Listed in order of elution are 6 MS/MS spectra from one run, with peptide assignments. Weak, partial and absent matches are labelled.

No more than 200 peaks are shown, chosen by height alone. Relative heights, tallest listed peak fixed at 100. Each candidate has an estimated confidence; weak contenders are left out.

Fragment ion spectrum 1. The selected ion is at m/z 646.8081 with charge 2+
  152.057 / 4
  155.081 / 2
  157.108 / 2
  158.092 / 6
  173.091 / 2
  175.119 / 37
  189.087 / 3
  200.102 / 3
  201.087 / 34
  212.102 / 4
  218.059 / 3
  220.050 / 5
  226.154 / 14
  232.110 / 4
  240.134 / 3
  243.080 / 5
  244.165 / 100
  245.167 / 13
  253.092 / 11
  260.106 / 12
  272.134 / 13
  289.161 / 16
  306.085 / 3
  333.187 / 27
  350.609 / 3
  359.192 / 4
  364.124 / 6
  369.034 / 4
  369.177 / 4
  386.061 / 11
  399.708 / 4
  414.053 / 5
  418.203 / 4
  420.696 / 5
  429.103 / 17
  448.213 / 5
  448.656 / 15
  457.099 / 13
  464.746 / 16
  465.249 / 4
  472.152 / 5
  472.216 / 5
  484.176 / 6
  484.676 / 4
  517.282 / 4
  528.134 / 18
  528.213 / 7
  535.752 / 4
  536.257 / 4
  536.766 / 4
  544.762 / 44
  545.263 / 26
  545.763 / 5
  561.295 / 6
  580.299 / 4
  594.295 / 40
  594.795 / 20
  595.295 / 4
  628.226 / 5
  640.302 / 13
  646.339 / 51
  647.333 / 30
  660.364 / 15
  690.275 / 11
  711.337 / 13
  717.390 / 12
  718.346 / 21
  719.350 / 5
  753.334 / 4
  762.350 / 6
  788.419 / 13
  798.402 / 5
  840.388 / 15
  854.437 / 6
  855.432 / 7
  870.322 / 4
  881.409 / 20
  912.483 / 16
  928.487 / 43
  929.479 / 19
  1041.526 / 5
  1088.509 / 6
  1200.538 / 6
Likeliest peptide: unknown

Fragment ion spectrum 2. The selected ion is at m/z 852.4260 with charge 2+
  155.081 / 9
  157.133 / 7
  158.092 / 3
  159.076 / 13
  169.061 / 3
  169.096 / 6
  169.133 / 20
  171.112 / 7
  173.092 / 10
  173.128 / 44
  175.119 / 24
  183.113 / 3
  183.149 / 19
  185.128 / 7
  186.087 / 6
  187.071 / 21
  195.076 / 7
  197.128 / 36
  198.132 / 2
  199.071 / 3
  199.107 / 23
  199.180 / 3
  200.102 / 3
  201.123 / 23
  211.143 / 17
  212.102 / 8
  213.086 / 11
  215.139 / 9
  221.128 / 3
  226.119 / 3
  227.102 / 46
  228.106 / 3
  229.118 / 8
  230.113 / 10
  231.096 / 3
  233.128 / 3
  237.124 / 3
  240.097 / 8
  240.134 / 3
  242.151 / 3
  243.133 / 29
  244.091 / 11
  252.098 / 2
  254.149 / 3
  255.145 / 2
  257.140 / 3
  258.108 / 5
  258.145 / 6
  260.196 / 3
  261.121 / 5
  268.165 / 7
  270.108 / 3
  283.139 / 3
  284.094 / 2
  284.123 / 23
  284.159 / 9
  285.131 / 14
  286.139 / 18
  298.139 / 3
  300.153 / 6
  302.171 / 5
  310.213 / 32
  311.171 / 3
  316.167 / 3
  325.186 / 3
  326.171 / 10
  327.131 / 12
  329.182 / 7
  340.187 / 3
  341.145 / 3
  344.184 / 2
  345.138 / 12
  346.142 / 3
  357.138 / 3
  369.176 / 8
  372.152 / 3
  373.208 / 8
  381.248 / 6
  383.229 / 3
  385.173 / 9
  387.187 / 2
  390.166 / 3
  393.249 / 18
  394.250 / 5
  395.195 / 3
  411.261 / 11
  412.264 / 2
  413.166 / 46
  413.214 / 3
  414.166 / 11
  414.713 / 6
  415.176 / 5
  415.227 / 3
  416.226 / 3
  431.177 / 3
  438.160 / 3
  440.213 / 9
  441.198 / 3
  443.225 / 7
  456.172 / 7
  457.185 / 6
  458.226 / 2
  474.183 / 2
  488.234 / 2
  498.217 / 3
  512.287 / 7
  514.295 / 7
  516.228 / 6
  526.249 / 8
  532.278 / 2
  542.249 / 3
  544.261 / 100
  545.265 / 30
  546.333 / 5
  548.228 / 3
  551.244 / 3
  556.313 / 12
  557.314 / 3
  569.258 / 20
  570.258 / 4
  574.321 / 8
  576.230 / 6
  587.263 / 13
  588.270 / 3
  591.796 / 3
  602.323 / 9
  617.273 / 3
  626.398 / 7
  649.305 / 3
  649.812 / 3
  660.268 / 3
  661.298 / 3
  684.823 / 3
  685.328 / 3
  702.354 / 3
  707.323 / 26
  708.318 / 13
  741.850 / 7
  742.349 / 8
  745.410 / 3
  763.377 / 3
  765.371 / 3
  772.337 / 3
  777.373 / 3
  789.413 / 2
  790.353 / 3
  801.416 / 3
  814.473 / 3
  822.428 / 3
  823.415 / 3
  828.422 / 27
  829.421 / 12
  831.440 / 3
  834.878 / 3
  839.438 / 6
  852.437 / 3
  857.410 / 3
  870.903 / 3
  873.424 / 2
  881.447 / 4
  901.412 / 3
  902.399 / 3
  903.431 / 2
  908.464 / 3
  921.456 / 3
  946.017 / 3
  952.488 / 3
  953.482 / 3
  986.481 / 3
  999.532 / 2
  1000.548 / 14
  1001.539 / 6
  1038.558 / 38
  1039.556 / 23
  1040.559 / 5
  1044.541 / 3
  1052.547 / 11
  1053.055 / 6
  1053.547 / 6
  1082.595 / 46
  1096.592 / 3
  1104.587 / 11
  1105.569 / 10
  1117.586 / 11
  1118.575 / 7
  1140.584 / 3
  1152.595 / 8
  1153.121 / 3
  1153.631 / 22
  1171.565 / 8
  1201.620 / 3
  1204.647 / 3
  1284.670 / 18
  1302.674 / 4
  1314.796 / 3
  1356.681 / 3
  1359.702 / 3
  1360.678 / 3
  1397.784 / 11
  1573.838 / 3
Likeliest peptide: GDLETAPVLTYPEGEI
Confidence: 85%
Could also be: none
Modified residues: none
Theoretical neutral mass: 1702.8301 Da
Precursor mass error: +4.3 ppm
Matched intensity: 18%
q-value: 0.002
Taxon: Ruegeria pomeroyi
Fragment ions: 243.133 -> y2-H2O+, 258.145 -> a3+, 286.139 -> b3+, 300.153 -> y3-H2O+, 387.187 -> a4+, 415.176 -> b4+, 488.234 -> a5+, 498.217 -> b5-H2O+, 516.228 -> b5+, 526.249 -> y5-H2O+, 544.261 -> y5+, 545.265 -> y5+ M+1, 569.258 -> b6-H2O+, 570.258 -> b6-H2O+ M+1, 587.263 -> b6+, 588.270 -> b6+ M+1, 707.323 -> y6+, 765.371 -> b8-H2O+, 790.353 -> y7-H2O+, 903.431 -> y8-H2O+, 921.456 -> y8+, 1117.586 -> y10+
Likely also present: TVTVAGENRPLGTPFHVLATQNPIEQEGTYPLPEAQLDR (5+), giving 175.119 -> y1+, 201.123 -> b2+, 302.171 -> b3+, 602.323 -> y5+, 828.422 -> y7+, 1038.558 -> y9+, 1201.620 -> y10+

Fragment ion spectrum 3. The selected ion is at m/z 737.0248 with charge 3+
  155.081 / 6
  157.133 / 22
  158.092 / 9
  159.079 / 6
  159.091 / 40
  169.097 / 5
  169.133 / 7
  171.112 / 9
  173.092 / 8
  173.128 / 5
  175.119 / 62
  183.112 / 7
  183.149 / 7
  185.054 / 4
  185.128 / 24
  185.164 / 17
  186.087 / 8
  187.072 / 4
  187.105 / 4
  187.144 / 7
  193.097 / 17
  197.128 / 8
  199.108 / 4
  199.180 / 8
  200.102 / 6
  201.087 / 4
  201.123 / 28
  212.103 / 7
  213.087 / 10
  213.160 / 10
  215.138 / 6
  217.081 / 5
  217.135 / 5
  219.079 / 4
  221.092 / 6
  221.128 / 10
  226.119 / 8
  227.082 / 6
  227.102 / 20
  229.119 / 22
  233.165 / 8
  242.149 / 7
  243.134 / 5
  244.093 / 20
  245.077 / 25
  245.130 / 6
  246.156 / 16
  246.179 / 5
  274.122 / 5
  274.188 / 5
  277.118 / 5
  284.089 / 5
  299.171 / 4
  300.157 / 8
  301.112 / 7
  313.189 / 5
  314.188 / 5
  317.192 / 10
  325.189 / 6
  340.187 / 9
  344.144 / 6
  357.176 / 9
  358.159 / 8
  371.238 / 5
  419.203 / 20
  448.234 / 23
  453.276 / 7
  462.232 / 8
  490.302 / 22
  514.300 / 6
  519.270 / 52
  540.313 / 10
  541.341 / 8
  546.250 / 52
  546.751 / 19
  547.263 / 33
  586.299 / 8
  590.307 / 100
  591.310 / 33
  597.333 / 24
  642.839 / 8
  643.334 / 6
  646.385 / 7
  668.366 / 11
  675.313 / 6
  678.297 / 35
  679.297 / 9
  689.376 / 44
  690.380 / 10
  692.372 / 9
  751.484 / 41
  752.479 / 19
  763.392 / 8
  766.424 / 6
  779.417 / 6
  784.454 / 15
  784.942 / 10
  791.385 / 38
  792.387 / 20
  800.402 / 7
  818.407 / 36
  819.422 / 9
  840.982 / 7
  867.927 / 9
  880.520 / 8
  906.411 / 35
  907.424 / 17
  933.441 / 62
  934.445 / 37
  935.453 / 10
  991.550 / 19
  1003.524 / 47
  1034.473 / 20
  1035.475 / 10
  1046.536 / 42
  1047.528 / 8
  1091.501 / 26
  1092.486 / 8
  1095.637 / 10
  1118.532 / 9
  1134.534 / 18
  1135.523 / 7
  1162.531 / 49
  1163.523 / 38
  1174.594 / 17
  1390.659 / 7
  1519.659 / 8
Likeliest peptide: RFDQMLDQGALDEVAAMAAR isolated at M+1
Confidence: 90%
Could also be: none
Modified residues: none
Theoretical neutral mass: 2207.0463 Da
Matched intensity: 61%
Fragment ions: 157.133 -> internal AL-CO, 158.092 -> y1-NH3+, 171.112 -> internal VA, 175.119 -> y1+, 185.128 -> internal AL, 186.087 -> internal QG, 201.123 -> internal LD-CO, 217.081 -> internal DE-CO, 217.135 -> internal ML-CO, 229.119 -> internal LD, 242.149 -> internal GAL, 244.093 -> internal DQ, 245.077 -> internal DE, 245.130 -> internal ML, 246.156 -> y2+, 274.122 -> internal AAM, 300.157 -> internal ALD, 301.112 -> internal DQG, 317.192 -> y3+, 344.144 -> internal DEV, 357.176 -> internal LDQ, 358.159 -> internal LDE, 419.203 -> b3+, 448.234 -> y4+, 519.270 -> y5+, 546.250 -> b9++, 546.751 -> b9++ M+1, 547.263 -> b4+, 590.307 -> y6+, 591.310 -> y6+ M+1, 678.297 -> b5+, 679.297 -> b5+ M+1, 689.376 -> y7+, 690.380 -> y7+ M+1, 763.392 -> a6+, 791.385 -> b6+, 792.387 -> b6+ M+1, 800.402 -> y8-H2O+, 818.407 -> y8+, 906.411 -> b7+, 933.441 -> y9+, 934.445 -> y9+ M+1, 935.453 -> y9+ M+2, 1034.473 -> b8+, 1035.475 -> b8+ M+1, 1046.536 -> y10+, 1091.501 -> b9+, 1134.534 -> a10+, 1162.531 -> b10+, 1174.594 -> y12+, 1390.659 -> b12+

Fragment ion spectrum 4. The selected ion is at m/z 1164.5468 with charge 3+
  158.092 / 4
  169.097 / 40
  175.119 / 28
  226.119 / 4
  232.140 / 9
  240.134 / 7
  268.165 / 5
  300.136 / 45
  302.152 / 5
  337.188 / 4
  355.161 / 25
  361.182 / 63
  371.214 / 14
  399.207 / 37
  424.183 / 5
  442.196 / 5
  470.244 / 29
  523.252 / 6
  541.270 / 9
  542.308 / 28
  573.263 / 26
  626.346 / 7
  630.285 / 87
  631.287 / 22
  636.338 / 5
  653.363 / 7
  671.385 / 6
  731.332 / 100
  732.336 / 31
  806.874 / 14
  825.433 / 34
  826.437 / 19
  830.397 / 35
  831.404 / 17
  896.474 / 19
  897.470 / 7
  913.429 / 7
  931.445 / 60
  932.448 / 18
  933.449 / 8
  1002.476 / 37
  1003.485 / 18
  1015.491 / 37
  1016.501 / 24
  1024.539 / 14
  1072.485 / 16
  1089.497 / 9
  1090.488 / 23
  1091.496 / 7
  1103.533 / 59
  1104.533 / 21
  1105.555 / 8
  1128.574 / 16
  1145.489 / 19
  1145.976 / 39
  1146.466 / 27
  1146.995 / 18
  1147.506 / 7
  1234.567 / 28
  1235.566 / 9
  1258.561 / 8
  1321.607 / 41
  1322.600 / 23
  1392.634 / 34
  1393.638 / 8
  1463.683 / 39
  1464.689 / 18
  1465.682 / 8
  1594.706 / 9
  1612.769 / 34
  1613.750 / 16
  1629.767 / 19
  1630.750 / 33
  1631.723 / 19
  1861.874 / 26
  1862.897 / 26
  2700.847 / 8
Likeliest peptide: none found
Seems to contain ions of: ATLTGNLC[Carbamidomethyl]NGSPAADSVPAMVAASMTATVTGPDGER (3+), giving 175.119 -> y1+, 361.182 -> y3+, 573.263 -> y5+, 630.285 -> y6+, 731.332 -> y7+, 830.397 -> y8+, 831.404 -> b8+, 931.445 -> y9+, 1089.497 -> b11+, 1103.533 -> y11+, 1234.567 -> y12+, 1321.607 -> y13+, 1392.634 -> y14+, 1463.683 -> y15+, 1861.874 -> y19+

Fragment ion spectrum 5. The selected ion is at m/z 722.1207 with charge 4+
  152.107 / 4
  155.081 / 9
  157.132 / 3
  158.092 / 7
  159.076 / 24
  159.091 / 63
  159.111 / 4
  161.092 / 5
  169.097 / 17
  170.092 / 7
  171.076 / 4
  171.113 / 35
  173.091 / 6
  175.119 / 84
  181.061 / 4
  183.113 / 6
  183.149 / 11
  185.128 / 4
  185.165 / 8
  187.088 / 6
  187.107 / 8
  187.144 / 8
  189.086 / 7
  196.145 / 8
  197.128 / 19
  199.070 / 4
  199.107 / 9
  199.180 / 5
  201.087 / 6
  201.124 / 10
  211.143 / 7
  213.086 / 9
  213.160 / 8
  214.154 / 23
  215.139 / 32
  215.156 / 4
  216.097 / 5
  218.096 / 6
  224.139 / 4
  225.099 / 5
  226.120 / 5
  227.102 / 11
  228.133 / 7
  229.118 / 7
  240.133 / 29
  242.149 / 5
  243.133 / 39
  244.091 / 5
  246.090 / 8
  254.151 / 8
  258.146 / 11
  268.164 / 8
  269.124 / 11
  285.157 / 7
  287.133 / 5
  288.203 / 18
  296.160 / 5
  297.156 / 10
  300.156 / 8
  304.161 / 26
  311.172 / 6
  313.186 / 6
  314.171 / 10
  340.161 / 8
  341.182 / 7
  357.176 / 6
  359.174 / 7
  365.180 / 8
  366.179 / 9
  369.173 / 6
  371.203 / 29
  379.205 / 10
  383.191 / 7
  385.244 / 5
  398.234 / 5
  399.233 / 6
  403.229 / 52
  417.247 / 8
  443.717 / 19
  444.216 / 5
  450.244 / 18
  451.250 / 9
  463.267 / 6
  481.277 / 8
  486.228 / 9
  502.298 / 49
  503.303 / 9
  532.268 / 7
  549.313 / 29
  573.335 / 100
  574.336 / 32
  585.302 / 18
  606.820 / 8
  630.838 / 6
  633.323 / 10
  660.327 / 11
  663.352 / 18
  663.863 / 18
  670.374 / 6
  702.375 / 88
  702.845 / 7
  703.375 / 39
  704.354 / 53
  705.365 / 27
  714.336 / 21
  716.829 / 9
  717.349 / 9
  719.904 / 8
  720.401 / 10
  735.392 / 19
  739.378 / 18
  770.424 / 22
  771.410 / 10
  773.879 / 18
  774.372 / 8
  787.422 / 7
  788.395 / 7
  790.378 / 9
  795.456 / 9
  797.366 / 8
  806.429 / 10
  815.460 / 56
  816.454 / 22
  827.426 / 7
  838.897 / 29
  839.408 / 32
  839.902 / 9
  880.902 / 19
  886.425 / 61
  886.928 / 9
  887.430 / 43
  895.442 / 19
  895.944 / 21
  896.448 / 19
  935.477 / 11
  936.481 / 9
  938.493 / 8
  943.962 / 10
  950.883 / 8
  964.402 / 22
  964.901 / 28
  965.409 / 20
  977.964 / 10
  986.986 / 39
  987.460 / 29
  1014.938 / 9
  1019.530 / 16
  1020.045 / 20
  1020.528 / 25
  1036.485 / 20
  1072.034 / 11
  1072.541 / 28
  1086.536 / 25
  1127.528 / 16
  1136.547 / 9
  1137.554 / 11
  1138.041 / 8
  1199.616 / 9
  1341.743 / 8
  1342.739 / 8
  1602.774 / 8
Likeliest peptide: none found

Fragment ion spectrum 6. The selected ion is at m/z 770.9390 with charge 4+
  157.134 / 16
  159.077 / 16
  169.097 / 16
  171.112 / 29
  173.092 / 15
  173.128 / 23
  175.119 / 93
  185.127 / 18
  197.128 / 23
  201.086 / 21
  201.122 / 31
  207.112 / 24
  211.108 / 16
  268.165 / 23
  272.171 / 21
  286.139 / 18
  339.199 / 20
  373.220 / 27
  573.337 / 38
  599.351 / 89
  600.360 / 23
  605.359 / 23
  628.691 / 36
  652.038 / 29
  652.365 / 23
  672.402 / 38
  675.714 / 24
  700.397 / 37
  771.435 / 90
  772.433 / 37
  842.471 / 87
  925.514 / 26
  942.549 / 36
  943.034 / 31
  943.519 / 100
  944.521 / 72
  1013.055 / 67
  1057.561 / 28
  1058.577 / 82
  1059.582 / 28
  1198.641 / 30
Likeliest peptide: unknown

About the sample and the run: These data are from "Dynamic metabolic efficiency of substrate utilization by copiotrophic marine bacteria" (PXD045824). The study covers Alteromonas macleodii and Ruegeria pomeroyi DSS-3. Conditions of this sample: strain: DSS-3; material: cells; medium: acetate. Digestion enzyme: trypsin. MS instrument: Orbitrap Fusion.